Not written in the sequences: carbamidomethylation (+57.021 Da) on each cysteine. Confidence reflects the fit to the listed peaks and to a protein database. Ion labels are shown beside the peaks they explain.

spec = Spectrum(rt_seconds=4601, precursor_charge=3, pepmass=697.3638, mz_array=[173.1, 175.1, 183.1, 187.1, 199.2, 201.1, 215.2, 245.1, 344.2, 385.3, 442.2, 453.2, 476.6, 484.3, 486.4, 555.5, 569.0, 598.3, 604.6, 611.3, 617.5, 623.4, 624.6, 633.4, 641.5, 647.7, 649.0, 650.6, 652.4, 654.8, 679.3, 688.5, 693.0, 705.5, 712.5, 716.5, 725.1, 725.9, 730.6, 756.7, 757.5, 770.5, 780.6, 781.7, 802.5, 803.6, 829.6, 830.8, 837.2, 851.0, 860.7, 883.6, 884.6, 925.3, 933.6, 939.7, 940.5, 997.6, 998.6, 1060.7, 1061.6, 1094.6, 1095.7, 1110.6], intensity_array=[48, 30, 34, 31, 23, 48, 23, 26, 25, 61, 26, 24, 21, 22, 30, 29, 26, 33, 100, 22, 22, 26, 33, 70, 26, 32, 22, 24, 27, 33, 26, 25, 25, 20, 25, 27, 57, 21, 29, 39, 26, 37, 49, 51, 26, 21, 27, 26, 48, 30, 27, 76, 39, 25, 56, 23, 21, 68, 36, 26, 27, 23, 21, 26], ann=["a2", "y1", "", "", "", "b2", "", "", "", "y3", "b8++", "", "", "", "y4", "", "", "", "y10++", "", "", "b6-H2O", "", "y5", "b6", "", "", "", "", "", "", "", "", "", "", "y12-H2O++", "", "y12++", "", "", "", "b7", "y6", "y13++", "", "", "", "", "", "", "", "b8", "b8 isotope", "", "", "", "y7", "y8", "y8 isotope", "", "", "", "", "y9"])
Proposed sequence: AEAQKIELPLGCM[Oxidation]FTPLR
Probability: 99%
PTMs: oxidation on M13; Precursor error: -0.2 ppm; Intensity explained: 43%; Organism: Toxoplasma gondii

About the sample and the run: Source species: Toxoplasma gondii. Digest: trypsin. Instrument | Orbitrap Eclipse. Fragment masses are of low resolution, good to about 0.5 m/z.